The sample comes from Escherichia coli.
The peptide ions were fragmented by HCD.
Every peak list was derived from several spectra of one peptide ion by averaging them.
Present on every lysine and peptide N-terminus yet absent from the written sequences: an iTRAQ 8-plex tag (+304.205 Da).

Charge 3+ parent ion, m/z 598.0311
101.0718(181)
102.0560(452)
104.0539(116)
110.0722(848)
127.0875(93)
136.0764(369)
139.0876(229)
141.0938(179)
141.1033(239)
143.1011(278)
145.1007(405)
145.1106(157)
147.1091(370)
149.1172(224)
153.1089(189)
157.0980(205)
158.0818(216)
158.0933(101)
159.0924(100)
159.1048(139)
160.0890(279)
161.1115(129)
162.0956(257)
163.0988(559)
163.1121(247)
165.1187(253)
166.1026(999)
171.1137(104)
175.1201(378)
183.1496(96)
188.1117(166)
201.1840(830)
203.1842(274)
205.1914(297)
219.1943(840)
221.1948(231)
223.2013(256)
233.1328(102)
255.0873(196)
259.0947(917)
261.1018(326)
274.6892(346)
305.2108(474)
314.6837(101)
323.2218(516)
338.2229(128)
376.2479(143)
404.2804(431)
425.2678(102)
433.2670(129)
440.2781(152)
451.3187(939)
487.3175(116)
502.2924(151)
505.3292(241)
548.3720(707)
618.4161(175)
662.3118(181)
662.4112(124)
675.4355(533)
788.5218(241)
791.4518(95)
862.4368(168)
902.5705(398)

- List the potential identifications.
  VTLGLNVENPK
Confidence: very high, 99%

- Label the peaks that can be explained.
  102.0560: Imm-E
274.6892: y2++
305.2108: tag ion
404.2804: b1
451.3187: y1
487.3175: b2-H2O
505.3292: b2
548.3720: y2
618.4161: b3
662.4112: y3
675.4355: b4
788.5218: b5
791.4518: y4
902.5705: b6

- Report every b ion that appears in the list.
  b1, b2, b3, b4, b5 and b6.

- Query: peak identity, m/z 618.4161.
  mz=618.4161; ion=b3; description=the first 3 residues (VTL), charge 1+